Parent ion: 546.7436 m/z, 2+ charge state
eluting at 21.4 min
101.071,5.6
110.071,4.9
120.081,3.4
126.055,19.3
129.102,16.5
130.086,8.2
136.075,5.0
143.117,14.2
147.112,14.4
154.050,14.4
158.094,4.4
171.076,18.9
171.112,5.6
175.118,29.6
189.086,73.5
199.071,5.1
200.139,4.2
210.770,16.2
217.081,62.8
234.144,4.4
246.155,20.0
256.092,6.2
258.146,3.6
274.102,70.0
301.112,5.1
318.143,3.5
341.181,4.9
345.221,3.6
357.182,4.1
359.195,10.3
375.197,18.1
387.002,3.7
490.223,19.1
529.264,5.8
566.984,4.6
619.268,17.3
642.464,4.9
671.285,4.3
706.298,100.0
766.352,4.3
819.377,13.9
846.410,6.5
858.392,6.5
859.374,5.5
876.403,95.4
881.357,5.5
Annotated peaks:
m/z 175.118: y1
m/z 246.155: y2
m/z 375.197: y3
m/z 490.223: y4
m/z 619.268: y5
m/z 706.298: y6
m/z 819.377: y7
m/z 876.403: y8
m/z 217.081: b2
m/z 274.102: b3
m/z 158.094: y1-NH3
m/z 357.182: y3-H2O
m/z 858.392: y8-H2O
m/z 859.374: y8-NH3
m/z 199.071: b2-H2O
m/z 256.092: b3-H2O
m/z 189.086: a2
m/z 143.117: GL-CO internal
m/z 171.112: GL internal
m/z 258.146: GLS internal
Sequence: SEGLSEDEAR
Match probability: 99%
Modifications: none
Chemical formula: C42H69N13O21
Calculated mass: 1091.4731 Da
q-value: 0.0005
Residues whose order the peaks leave open: S1-E2

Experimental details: Digestion protease: trypsin. The mass spectrometer used for acquisition was Q Exactive HF-X.